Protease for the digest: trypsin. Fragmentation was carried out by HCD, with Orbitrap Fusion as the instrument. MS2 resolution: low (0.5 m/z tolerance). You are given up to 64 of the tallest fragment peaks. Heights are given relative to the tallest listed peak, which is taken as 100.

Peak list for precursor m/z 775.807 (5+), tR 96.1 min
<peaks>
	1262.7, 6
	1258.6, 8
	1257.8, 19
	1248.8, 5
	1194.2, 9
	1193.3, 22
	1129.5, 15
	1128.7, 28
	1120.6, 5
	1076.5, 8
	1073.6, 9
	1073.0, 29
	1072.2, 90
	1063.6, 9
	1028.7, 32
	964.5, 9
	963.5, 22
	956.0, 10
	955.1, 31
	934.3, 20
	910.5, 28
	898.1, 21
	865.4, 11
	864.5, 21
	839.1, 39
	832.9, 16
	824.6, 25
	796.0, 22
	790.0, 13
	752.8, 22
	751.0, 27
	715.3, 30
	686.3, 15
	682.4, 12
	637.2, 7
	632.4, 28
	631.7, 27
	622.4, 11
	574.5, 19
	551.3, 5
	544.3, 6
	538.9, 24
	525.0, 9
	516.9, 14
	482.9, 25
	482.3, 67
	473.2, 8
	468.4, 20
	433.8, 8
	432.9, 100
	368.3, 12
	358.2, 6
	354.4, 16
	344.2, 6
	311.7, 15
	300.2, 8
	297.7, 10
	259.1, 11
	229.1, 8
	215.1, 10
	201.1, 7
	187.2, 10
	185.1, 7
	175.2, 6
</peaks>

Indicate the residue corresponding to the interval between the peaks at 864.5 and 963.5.
The step is 99.0; valine (V) has residue mass 99.1 and matches it.

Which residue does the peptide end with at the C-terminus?
Arginine [R].

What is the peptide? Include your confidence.
SGLRHAIEVLADVEEISFNFFHSEDVVRHPVVAR (secure, 99%)

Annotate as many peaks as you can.
175.2 -> y1; 229.1 -> y2-NH3; 311.7 -> b6^2; 368.3 -> b7^2; 432.9 -> b8^2; 482.3 -> b9^2; 516.9 -> y9^2; 538.9 -> b10^2; 551.3 -> b5; 574.5 -> b11^2 or y10^2; 622.4 -> b6; 682.4 -> y12^2; 686.3 -> y17^3; 715.3 -> y18^3; 751.0 -> y13^2; 752.8 -> y19^3; 796.0 -> y20^3; 824.6 -> y14^2; 839.1 -> y21^3; 864.5 -> b8; 865.4 -> b8+i; 898.1 -> y15^2; 955.1 -> y16^2; 963.5 -> b9; 964.5 -> b9+i; 1028.7 -> y17^2; 1072.2 -> y18^2; 1076.5 -> b10; 1128.7 -> y19^2; 1193.3 -> y20^2; 1248.8 -> y21-H2O^2; 1257.8 -> y21^2; 1262.7 -> b12